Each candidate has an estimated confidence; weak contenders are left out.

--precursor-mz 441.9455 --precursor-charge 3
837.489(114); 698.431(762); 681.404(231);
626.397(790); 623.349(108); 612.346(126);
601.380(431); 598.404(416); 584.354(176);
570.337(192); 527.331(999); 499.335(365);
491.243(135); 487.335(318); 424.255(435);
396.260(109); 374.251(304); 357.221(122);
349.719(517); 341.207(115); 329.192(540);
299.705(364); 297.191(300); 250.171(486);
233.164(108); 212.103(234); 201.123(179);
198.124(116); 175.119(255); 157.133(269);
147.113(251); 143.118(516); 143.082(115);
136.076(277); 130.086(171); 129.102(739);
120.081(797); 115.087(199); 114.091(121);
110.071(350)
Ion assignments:
ion	m/z
b5	527.331
b6	626.397
y6	698.431
y1-18	129.102
y6^2	349.719
IVPN internal	424.255
y5	601.380
a6	598.404
a5	499.335
y4	487.335
y3	374.251
y1	147.113
PN internal	212.103
y6-17	681.404
b2	201.123
y5-17	584.354
y1-17	130.086
b3	357.221
y6-17^2	341.207
b8	837.489
Putative peptide: SLRGIVPNLARK
Assignment confidence: 0.99
Elemental formula: C58H106N20O15
Precursor error: +0.0 ppm
Matched intensity: 58%
Cleavages seen: 8 of 11
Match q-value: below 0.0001
Source protein: Uncharacterized protein KIAA1958 homolog (Q8C4P0)
Protein positions: 677-688
Precursor neutral mass: 1322.815 Da
Order not fixed by the main ion series: S1-L2, G4-I5, A10-R11

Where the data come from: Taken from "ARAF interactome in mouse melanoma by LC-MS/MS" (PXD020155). The sample material stems from Mus musculus. Digestion of the proteins employed trypsin. Note that the data were acquired on Q Exactive HF-X with HCD fragmentation.